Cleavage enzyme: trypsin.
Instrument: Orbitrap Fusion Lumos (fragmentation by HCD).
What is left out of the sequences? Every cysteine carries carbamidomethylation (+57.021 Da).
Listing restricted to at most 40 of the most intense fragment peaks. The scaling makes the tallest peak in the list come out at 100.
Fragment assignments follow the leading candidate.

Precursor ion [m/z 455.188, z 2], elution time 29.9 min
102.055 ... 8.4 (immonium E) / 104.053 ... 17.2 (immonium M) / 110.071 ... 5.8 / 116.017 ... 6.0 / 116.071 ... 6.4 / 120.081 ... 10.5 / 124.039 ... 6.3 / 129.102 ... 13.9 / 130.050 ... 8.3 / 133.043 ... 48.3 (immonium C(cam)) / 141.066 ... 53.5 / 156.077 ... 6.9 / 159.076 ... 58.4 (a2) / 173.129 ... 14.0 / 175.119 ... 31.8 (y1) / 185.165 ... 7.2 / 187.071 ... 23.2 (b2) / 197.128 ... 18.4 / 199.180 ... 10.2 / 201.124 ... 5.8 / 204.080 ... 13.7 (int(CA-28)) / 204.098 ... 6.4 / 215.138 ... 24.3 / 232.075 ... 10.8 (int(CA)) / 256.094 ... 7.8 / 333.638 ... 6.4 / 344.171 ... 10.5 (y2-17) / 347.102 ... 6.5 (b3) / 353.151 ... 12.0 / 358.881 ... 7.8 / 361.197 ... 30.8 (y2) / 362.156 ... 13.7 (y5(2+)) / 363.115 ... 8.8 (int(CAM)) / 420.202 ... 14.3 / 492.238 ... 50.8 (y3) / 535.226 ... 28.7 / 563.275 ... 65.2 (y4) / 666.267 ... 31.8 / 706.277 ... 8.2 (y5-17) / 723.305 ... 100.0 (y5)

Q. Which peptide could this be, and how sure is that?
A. {"GECAMWR": 0.99}

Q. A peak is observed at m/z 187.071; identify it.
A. The annotation at m/z 187.071 is b2, which stands for the first 2 residues (GE), charge 1+.